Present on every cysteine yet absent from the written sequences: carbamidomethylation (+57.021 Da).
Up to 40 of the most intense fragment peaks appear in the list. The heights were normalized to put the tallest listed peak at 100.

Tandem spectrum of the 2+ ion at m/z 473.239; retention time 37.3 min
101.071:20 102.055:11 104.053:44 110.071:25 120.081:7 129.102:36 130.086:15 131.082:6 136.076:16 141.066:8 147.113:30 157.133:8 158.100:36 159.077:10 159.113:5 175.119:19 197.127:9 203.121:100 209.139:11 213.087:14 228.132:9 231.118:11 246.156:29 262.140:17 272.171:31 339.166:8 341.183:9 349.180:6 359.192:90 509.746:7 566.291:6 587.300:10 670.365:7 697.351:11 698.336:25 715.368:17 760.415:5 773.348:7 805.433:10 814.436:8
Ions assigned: 147.113 -> y1 +K, 262.140 -> y2 +D, 359.192 -> y3 +P, 587.300 -> y5 +LD, 715.368 -> y6 +Q, 814.436 -> y7 +V, 231.118 -> b2 +MV, 129.102 -> y1-18, 130.086 -> y1-17, 341.183 -> y3-18, 697.351 -> y6-18, 698.336 -> y6-17, 349.180 -> y6-18^2, 203.121 -> a2, 213.087 -> internal DP, 228.132 -> internal VQ, 101.071 -> Imm-Q, 104.053 -> Imm-M
Proposed peptide: MVQLDPDK - confident, 99%
Elemental formula: C40H68N10O14S
Calculated mass: 944.4637 Da
Backbone bonds with an ion: 6 of 7
From protein: Quaternary amine transport ATP-binding protein (Rmet_0802, Q1LQ88)
Protein positions: 125-132

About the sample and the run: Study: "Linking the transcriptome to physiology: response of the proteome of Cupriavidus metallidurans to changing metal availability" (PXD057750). The sample is from Cupriavidus metallidurans CH34. Ultrasonication, ultracentrifugation into soluble and membrane fractions, SP3 digestion with trypsin/Lys-C, C18 cleanup; 180 min nanoLC gradient, Orbitrap Exploris 480 with FAIMS, label-free. Experimental condition: medium: Tris-buffered mineral salt medium with sodium gluconate. Proteolytic enzyme: trypsin. Tandem mass spectra were obtained on Orbitrap Exploris 480 by means of HCD fragmentation.